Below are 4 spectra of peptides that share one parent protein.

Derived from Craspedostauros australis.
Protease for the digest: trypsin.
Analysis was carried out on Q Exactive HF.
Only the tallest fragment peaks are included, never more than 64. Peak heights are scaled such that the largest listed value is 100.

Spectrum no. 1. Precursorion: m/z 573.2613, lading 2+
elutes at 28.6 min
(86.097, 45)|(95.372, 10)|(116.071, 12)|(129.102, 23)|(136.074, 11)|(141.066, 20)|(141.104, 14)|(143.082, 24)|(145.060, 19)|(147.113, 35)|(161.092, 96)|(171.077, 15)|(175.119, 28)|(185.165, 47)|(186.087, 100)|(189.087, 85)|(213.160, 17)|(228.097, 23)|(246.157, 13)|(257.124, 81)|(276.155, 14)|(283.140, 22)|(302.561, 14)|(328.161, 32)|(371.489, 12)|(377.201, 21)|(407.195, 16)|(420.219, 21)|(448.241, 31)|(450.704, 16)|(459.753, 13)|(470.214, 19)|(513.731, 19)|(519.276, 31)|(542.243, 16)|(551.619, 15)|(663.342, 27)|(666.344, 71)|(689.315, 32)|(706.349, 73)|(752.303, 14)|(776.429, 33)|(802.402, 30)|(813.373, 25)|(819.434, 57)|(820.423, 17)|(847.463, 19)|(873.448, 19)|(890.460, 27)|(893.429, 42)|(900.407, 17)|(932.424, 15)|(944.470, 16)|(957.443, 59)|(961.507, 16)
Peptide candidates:
#1 TSGSM[+15.9949]FAATEK (confident, 99%)
Fragment assignments:
- 147.113: y1
- 276.155: y2
- 377.201: y3
- 448.241: y4
- 519.276: y5
- 666.344: y6
- 813.373: y7
- 407.195: y7^2+
- 900.407: y8
- 450.704: y8^2+
- 957.443: y9
- 189.087: b2
- 129.102: y1-H2O
- 470.214: y9-H2O^2+
- 513.731: y10-H2O^2+
- 171.077: b2-H2O
- 228.097: b3-H2O
- 161.092: a2

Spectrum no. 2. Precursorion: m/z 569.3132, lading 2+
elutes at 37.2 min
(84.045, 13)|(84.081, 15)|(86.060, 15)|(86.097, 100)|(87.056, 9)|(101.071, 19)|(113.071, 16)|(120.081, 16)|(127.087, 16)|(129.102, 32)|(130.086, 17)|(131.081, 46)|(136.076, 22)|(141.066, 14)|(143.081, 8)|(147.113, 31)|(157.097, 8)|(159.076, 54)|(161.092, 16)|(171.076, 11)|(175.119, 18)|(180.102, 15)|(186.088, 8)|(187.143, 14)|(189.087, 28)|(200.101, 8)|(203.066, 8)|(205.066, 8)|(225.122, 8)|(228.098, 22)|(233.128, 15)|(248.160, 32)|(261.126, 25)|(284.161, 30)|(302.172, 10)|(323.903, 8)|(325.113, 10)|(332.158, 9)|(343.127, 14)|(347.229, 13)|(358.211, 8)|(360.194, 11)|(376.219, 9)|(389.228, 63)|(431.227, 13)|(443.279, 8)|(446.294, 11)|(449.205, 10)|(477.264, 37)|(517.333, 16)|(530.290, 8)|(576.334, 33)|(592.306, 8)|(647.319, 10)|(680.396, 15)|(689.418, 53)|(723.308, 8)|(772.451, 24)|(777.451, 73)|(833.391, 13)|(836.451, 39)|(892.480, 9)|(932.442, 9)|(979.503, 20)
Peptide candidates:
#1 STIM[+15.9949]IVTQTK (confident, 99%)
Fragment assignments:
- 147.113: y1
- 248.160: y2
- 376.219: y3
- 477.264: y4
- 576.334: y5
- 689.418: y6
- 836.451: y7
- 189.087: b2
- 302.172: b3
- 449.205: b4
- 129.102: y1-H2O
- 130.086: y1-NH3
- 358.211: y3-H2O
- 772.451: y7-CH4SO
- 171.076: b2-H2O
- 284.161: b3-H2O
- 161.092: a2
- 360.194: int(M[+15.9949]IV)
- 84.045: imm(Q-NH3)
- 84.081: imm(K-NH3)
- 86.097: imm(L/I)
- 101.071: imm(Q)

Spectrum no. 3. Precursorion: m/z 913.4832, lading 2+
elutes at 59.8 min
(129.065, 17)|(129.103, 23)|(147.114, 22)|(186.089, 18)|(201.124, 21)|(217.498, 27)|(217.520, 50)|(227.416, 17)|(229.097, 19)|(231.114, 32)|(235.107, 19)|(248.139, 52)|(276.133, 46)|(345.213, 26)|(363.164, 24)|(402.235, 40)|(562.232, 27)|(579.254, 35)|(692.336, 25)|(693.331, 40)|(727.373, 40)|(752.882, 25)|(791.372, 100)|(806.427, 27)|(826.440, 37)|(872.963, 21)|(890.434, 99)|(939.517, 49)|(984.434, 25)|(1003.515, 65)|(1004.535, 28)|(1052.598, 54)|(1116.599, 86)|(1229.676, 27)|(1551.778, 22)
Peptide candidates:
#1 QFSSFILIVGNM[+15.9949]AGPTK (confident, 99%)
Fragment assignments:
- 147.114: y1
- 345.213: y3
- 402.235: y4
- 791.372: y8
- 890.434: y9
- 1003.515: y10
- 1116.599: y11
- 1229.676: y12
- 276.133: b2
- 363.164: b3
- 129.103: y1-H2O
- 727.373: y8-CH4SO
- 826.440: y9-CH4SO
- 939.517: y10-CH4SO
- 1052.598: y11-CH4SO
- 579.254: b5-H2O
- 692.336: b6-H2O
- 693.331: b6-NH3
- 248.139: a2
- 129.065: int(AG)
- 235.107: int(FS)

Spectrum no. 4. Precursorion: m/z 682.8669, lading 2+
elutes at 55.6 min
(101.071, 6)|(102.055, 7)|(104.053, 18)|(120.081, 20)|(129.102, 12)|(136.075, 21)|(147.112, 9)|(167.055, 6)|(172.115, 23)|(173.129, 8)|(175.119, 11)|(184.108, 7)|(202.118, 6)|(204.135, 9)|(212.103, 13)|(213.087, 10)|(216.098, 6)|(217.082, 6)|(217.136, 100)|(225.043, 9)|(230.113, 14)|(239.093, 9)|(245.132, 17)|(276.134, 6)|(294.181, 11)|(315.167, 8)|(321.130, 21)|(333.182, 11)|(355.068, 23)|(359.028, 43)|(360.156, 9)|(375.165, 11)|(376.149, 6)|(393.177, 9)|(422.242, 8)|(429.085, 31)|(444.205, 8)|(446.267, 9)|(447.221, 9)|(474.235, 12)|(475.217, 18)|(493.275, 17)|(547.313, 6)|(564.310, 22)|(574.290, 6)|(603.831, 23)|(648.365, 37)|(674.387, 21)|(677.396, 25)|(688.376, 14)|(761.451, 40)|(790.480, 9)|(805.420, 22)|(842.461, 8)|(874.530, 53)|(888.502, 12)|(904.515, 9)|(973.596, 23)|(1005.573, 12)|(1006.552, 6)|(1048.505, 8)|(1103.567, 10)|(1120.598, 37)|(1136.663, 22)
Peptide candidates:
#1 MIDTNLLAAQFK (confident, 99%)
Fragment assignments:
- 147.112: y1
- 294.181: y2
- 422.242: y3
- 493.275: y4
- 564.310: y5
- 677.396: y6
- 790.480: y7
- 904.515: y8
- 1005.573: y9
- 1120.598: y10
- 245.132: b2
- 360.156: b3
- 129.102: y1-H2O
- 1103.567: y10-NH3
- 217.136: a2
- 444.205: int(IDTN)
- 101.071: imm(Q)
- 104.053: imm(M)
- 120.081: imm(F)

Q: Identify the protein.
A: Uncharacterized protein (CAUS1442_LOCUS8362, A0A7R9WVT8).

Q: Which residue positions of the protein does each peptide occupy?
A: TSGSMFAATEK (117-127), STIMIVTQTK (170-179), MIDTNLLAAQFK (202-213), QFSSFILIVGNMAGPTK (538-554).

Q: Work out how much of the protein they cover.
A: Sequence coverage: 50/711 residues, 7%.